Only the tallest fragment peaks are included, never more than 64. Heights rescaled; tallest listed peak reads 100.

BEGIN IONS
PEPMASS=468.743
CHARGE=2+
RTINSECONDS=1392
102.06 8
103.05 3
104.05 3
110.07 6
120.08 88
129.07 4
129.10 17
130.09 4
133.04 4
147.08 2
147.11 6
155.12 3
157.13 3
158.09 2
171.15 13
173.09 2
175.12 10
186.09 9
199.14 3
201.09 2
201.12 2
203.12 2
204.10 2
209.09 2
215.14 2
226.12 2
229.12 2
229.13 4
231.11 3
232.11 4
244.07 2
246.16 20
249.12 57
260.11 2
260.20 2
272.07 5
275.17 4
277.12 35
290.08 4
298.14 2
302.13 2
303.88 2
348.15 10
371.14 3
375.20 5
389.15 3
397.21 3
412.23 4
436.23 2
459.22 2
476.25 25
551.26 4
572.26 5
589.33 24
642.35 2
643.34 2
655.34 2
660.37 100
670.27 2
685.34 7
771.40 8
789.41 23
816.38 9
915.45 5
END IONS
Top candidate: FEALTEAR
Estimated confidence: 99%
Competing matches: none close
Modified residues: none
Chemical formula: C41H65N11O14
Explained intensity: 72%
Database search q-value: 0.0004
Source protein: Obscurin (OBSCN, Q5VST9)
Location: 5062-5069
Protein's organism: Homo sapiens
Stretches of unproven order: none
Fragment ions: 102.06 -> imm E, 120.08 -> imm F, 158.09 -> y1-NH3, 173.09 -> internal EA-CO, 175.12 -> y1, 201.09 -> internal EA, 215.14 -> internal LT, 229.13 -> y2-NH3, 246.16 -> y2, 249.12 -> a2, 277.12 -> b2, 302.13 -> internal TEA, 348.15 -> b3, 375.20 -> y3, 459.22 -> y4-NH3, 476.25 -> y4, 589.33 -> y5, 642.35 -> y6-H2O, 643.34 -> y6-NH3, 660.37 -> y6, 771.40 -> y7-H2O, 789.41 -> y7

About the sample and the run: The sample is from Homo sapiens. Experimental condition: material: right atrium biopsy; clinical group: mitral valve regurgitation; fraction: 9. Protein cleavage by trypsin. Spectra were recorded on Q Exactive using HCD fragmentation.